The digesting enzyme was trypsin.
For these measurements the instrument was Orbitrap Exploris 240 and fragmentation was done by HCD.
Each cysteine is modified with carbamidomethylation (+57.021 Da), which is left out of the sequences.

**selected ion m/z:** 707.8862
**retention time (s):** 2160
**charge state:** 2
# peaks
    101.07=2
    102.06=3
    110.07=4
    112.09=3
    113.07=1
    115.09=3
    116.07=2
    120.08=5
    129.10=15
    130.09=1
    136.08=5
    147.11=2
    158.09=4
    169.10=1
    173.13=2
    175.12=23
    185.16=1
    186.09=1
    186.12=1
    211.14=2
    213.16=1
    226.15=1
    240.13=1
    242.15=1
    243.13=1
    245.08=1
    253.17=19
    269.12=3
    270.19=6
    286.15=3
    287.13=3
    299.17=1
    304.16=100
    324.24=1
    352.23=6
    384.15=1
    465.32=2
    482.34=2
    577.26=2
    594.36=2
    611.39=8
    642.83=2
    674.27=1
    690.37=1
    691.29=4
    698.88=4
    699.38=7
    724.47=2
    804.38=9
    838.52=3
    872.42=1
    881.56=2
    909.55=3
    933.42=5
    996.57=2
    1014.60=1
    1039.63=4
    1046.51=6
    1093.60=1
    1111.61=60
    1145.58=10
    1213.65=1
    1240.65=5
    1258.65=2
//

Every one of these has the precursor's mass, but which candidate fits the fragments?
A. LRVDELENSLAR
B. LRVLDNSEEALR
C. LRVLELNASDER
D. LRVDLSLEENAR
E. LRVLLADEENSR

Option C. Match counts for b and y ions: 5 for A, 7 for B, 16 for C, 5 for D and 7 for E.

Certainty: confident, 99%
Peak annotations: 175.12 y1, 304.16 y2, 577.26 y5, 804.38 y7, 933.42 y8, 1046.51 y9, 1145.58 y10, 270.19 b2, 482.34 b4, 611.39 b5, 724.47 b6, 838.52 b7, 909.55 b8, 996.57 b9, 1111.61 b10, 1240.65 b11, 158.09 y1-NH3, 286.15 y2-H2O, 287.13 y2-NH3, 674.27 y6-NH3, 642.83 y11-NH3²⁺, 253.17 b2-NH3, 352.23 b3-NH3, 465.32 b4-NH3, 594.36 b5-NH3, 1093.60 b10-H2O, 881.56 a8, 698.88 prec-H2O²⁺, 699.38 prec-NH3²⁺, 185.16 internal-VL-CO, 186.09 internal-NA, 213.16 internal-VL, 243.13 internal-LE, 245.08 internal-DE, 299.17 internal-LNA, 102.06 E immonium, 112.09 R-NH3 immonium